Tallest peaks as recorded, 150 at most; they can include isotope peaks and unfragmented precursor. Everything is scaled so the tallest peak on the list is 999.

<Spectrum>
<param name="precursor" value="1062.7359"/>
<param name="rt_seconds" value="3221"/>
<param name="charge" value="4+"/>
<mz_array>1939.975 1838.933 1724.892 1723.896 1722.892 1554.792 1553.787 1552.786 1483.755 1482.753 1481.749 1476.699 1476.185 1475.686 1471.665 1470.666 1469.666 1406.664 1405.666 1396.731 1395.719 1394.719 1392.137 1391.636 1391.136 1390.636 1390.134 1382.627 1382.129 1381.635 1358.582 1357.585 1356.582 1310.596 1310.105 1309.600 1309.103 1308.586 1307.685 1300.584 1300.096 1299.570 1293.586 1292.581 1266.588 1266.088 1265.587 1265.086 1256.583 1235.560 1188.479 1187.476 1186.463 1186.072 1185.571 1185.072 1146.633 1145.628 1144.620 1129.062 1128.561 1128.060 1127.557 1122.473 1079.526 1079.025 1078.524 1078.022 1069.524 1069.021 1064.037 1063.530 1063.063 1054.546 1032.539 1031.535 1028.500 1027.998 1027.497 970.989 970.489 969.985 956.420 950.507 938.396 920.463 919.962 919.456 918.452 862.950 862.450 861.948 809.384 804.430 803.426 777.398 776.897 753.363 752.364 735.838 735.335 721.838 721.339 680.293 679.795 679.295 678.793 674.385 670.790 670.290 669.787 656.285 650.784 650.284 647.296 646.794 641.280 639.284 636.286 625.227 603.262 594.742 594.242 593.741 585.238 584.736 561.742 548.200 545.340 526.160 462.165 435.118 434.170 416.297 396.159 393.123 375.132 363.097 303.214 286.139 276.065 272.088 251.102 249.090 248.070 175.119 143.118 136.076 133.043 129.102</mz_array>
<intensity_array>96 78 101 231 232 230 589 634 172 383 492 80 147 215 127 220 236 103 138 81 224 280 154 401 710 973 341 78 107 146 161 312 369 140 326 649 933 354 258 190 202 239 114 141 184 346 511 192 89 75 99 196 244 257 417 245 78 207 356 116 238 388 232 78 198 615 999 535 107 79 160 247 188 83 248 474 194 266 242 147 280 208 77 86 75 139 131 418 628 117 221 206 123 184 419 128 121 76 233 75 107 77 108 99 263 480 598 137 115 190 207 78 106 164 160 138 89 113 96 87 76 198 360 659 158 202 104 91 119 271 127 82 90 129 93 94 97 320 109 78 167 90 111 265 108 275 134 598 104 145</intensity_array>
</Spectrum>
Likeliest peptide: M[Oxidation]TFKDLGM[Oxidation]DDLGIYSC[Carbamidomethyl]DVTDTDGIASSYLIDEEELKR
Posterior probability: 0.99
PTMs: oxidation on M1, oxidation on M8 and carbamidomethylation on C16 | Calculated mass: 4246.9120 Da | Error: +0.6 ppm | Share of listed intensity explained: 81% | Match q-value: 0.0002 | Measured neutral mass: 4246.914 Da | Order not fixed by the main ion series: M1-T2, K4-D5, Y14-S15, T21-D22, G23-I24
Peak assignments: 133.043 = immonium C(cam) | 136.076 = immonium Y | 175.119 = y1 | 248.070 = internal-SC[Carbamidomethyl] | 249.090 = b2 | 251.102 = internal-YS | 276.065 = internal-C[Carbamidomethyl]D | 286.139 = internal-DLG | 303.214 = y2 | 363.097 = internal-SC[Carbamidomethyl]D | 375.132 = internal-C[Carbamidomethyl]DV | 396.159 = b3 | 416.297 = y3 | 435.118 = internal-GM[Oxidation]DD | 462.165 = internal-SC[Carbamidomethyl]DV | 526.160 = internal-YSC[Carbamidomethyl]D | 545.340 = y4 | 584.736 = b10-H2O++ | 585.238 = b10-H2O++ M+1 | 593.741 = b10++ | 594.242 = b10++ M+1 | 594.742 = b10++ M+2 | 639.284 = b5 | 641.280 = b11-H2O++ | 650.284 = b11++ | 650.784 = b11++ M+1 | 669.787 = b12-H2O++ | 670.290 = b12-H2O++ M+1 | 670.790 = b12-H2O++ M+2 | 674.385 = y5 | 678.793 = b12++ | 679.295 = b12++ M+1 | 679.795 = b12++ M+2 | 680.293 = b12++ M+3 | 735.335 = b13++ | 735.838 = b13++ M+1 | 752.364 = b6 | 753.363 = b6 M+1 | 776.897 = y13++ | 777.398 = y13++ M+1 | 803.426 = y6 | 804.430 = y6 M+1 | 809.384 = b7 | 861.948 = y15++ | 862.450 = y15++ M+1 | 862.950 = y15++ M+2 | 918.452 = y7 | 919.456 = y7 M+1 | 920.463 = y7 M+2 | 956.420 = b8 | 969.985 = y17++ | 970.489 = y17++ M+1 | 970.989 = y17++ M+2 | 1027.497 = y18++ | 1027.998 = y18++ M+1 | 1028.500 = y18++ M+2 | 1031.535 = y8 | 1032.539 = y8 M+1 | 1069.021 = y19-H2O++ | 1069.524 = y19-H2O++ M+1 | 1078.022 = y19++ | 1078.524 = y19++ M+1 | 1079.025 = y19++ M+2 | 1079.526 = y19++ M+3 | 1122.473 = b10-CH4SO | 1127.557 = y20++ | 1128.060 = y20++ M+1 | 1128.561 = y20++ M+2 | 1129.062 = y20++ M+3 | 1144.620 = y9 | 1145.628 = y9 M+1 | 1146.633 = y9 M+2 | 1185.072 = y21++ | 1185.571 = y21++ M+1 | 1186.072 = y21++ M+2 | 1235.560 = b11-CH4SO | 1256.583 = y22-NH3++ | 1265.086 = y22++ | 1265.587 = y22++ M+1 | 1266.088 = y22++ M+2 | 1266.588 = y22++ M+3 | 1292.581 = b12-CH4SO | 1293.586 = b12-CH4SO M+1 | 1299.570 = b11 | 1300.096 = y23-NH3++ | 1300.584 = b11 M+1 | 1307.685 = y10 | 1356.582 = b12 | 1357.585 = b12 M+1 | 1358.582 = b12 M+2 | 1390.134 = y24++ | 1390.636 = y24++ M+1 | 1391.136 = y24++ M+2 | 1391.636 = y24++ M+3 | 1394.719 = y11 | 1395.719 = y11 M+1 | 1396.731 = y11 M+2 | 1405.666 = b13-CH4SO | 1406.664 = b13-CH4SO M+1 | 1469.666 = b13 | 1470.666 = b13 M+1 | 1471.665 = b13 M+2 | 1481.749 = y12 | 1482.753 = y12 M+1 | 1483.755 = y12 M+2 | 1552.786 = y13 | 1553.787 = y13 M+1 | 1554.792 = y13 M+2 | 1722.892 = y15 | 1723.896 = y15 M+1 | 1724.892 = y15 M+2

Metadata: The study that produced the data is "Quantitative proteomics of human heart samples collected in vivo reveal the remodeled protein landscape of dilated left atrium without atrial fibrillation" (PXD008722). The sample material stems from Homo sapiens. Sample details: material: right atrium biopsy; clinical group: mitral valve regurgitation; fraction: 7. Digested with trypsin. Note that the data were acquired on Q Exactive with HCD fragmentation.